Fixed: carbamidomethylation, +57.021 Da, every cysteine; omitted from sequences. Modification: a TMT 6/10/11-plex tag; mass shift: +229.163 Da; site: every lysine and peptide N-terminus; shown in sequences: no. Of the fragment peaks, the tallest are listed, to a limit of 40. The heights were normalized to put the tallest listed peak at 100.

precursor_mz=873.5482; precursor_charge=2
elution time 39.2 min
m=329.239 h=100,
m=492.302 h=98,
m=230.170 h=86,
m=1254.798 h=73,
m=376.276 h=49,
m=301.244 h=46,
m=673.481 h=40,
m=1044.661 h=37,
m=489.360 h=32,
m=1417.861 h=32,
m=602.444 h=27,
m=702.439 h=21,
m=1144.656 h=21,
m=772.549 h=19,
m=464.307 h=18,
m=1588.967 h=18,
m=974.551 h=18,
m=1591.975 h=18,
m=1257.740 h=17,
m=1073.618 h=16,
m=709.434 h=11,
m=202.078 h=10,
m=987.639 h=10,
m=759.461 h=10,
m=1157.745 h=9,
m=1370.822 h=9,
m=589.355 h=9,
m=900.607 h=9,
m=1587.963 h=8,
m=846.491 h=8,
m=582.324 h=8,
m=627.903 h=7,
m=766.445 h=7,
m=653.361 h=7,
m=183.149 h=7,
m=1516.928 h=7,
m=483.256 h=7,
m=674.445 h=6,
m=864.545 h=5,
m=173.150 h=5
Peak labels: 230.170 (tag ion), 301.244 (a1), 329.239 (b1), 376.276 (y1), 464.307 (a2), 483.256 (internal PIGSQ), 489.360 (y2), 492.302 (b2), 582.324 (internal PIGSQV), 589.355 (b3), 602.444 (y3), 627.903 (y10^2+), 673.481 (y4), 674.445 (a4), 702.439 (b4), 709.434 (y11^2+), 759.461 (b5), 772.549 (y5), 846.491 (b6), 864.545 (prec-18^2+), 900.607 (y6), 974.551 (b7), 987.639 (y7), 1044.661 (y8), 1073.618 (b8), 1144.656 (b9), 1157.745 (y9), 1254.798 (y10), 1257.740 (b10), 1370.822 (b11), 1417.861 (y11)
Possible identities:
#1 VYPIGSQVALLK, very strong
Molecular formula: C77[13C]8H142N16[15N]2O20; Calculated mass: 1745.0857 Da; Precursor mass error: -2.2 ppm; Explained intensity: 91%; Bonds covered: 11 of 11; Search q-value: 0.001; Order not fixed by the main ion series: none

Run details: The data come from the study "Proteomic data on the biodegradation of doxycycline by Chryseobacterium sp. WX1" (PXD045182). Sample origin: Chryseobacterium sp. P567. The sample: strain: WX1; material: cells; time: 24 h; medium: doxycycline degradation medium. Digestion: trypsin. Acquisition: HCD on Orbitrap Exploris 480.